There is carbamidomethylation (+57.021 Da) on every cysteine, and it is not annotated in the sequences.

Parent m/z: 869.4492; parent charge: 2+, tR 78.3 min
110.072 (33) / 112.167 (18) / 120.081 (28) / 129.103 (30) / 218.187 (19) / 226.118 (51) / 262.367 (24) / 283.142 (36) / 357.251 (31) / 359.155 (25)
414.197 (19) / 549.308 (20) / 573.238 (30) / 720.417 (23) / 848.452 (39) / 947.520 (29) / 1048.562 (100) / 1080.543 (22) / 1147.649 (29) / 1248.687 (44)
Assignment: VGSDMTVTVEFTNPLK
Est. probability: 90%
Modified residues: none; Elemental formula: C76H124N18O26S; Share of listed intensity explained: 67%; Bonds covered: 7 of 15; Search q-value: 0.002; Protein match: Coagulation factor XIII A chain (F13A1, P00488); Location: 643-658; Species: Homo sapiens; Order not shown by the fragments: V1-D4, E10-N13, P14-K16
Fragment assignments:
357.251,y3
848.452,y7
947.520,y8
1048.562,y9
1147.649,y10
1248.687,y11
359.155,b4
226.118,b3-H2O
573.238,b6-H2O
129.103,a2
120.081,imm(F)

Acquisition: Species sampled: Homo sapiens. The sample: material: hemodialysis membrane eluate; clinical group: end stage renal disease; treatment: hemodialysis; extract: chaotropic buffer elution; time: day 9; method: Orbitrap Exploris 480 with FAIMS. Enzymatic digestion was performed using trypsin. The data were collected using HCD fragmentation.